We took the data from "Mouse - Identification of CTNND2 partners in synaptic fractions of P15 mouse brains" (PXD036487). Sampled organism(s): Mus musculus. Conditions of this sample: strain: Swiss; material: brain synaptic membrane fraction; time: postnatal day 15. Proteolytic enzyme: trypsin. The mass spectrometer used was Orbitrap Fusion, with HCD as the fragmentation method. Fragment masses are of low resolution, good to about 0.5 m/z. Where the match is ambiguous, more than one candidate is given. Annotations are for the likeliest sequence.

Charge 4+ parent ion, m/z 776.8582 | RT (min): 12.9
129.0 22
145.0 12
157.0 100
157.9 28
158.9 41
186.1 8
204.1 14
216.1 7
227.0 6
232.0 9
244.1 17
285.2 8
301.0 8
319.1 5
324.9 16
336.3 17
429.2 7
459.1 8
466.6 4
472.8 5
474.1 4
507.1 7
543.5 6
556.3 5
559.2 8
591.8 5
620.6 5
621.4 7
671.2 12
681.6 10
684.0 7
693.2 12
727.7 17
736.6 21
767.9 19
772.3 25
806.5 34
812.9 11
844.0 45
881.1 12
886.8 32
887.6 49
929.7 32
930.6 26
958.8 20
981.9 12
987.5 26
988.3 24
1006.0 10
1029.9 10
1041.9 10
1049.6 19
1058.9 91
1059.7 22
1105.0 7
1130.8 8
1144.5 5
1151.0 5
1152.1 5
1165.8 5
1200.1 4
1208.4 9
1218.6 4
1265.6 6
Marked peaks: 244.1 [y2 +PK] | 459.1 [y4 +SK] | 336.3 [y6²⁺ +PD] | 887.6 [y16²⁺] | 1058.9 [y20²⁺] | 1151.0 [y22²⁺ +GK] | 767.9 [y22³⁺] | 886.8 [y25³⁺ +ELD] | 929.7 [y26³⁺ +Q] | 958.8 [y27³⁺ +S] | 145.0 [b2 +SG] | 232.0 [b3 +S] | 319.1 [b4 +S] | 1029.9 [b20²⁺] | 1130.8 [b22²⁺ +SD] | 129.0 [y1-H2O] | 227.0 [y2-NH3] | 556.3 [y5-H2O] | 1049.6 [y20-H2O²⁺] | 301.0 [b4-H2O] | 429.2 [b5-H2O] | 559.2 [b6-NH3] | 204.1 [a3] | 671.2 [y6 or b7-H2O] | 1208.4 [y23²⁺ or b24-H2O²⁺]
Top hit: SGSSQELDGKPSASPQERSESDSSPDSKPK [firm]
Modifications: none | Monoisotopic mass: 3103.4178 Da | Precursor mass error: -4.5 ppm | Protein: Serine/arginine repetitive matrix protein 2 (Srrm2, Q8BTI8) | Organism: Mus musculus | Measured neutral mass: 3103.404 Da